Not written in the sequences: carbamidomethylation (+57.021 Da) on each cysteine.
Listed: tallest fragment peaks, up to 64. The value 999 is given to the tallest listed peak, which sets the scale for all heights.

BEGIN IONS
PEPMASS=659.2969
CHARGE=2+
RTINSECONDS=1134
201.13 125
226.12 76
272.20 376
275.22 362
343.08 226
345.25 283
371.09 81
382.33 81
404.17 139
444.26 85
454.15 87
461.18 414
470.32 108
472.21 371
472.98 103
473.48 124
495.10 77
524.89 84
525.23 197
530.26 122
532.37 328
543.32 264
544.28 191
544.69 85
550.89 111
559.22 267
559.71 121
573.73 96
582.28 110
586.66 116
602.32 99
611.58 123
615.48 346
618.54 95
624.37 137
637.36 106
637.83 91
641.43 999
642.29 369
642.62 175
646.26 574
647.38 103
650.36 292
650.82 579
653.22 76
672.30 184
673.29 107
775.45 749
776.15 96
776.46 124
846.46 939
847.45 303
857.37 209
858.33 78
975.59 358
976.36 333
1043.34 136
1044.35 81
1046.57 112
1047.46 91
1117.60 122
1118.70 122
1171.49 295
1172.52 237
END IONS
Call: AEAAEAENAGEGAK (very strong)
Mods: none
Calculated monoisotopic mass: 1316.5844 Da
Bonds covered: 11 of 13
Source protein: C2 domain-containing protein (AB1Y20_009104, A0AB34K182)
Species: Prymnesium parvum
Fragment annotation: b2 (201.13), b3 (272.20), y3 (275.22), b4 (343.08), y4 (404.17), a5 or y5-NH3 (444.26), b5-H2O (454.15), y5 (461.18), b5 (472.21), b6-H2O (525.23), y6 (532.37), b6 (543.32), y7 (646.26), y7 13C (647.38), prec-H2O²⁺ (650.36), b7 (672.30), b7 13C (673.29), y8 (775.45), y9 (846.46), y9 13C (847.45), b9 (857.37), b9 13C (858.33), y10 (975.59), b11 (1043.34), b11 13C (1044.35), y11 (1046.57), y11 13C (1047.46), y12 (1117.60), b13 (1171.49), b13 13C (1172.52)

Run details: Species sampled: Prymnesium parvum. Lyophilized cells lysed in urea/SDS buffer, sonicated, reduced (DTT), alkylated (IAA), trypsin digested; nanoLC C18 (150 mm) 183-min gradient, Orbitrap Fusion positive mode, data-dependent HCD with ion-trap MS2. Recorded for this sample: strain: 12B1; material: lyophilized cell pellet; extract: tryptic peptides (urea/SDS lysate). Digestion protease: trypsin. Spectra were recorded on Orbitrap Fusion using CID fragmentation. Fragment m/z values are accurate only to about 0.5.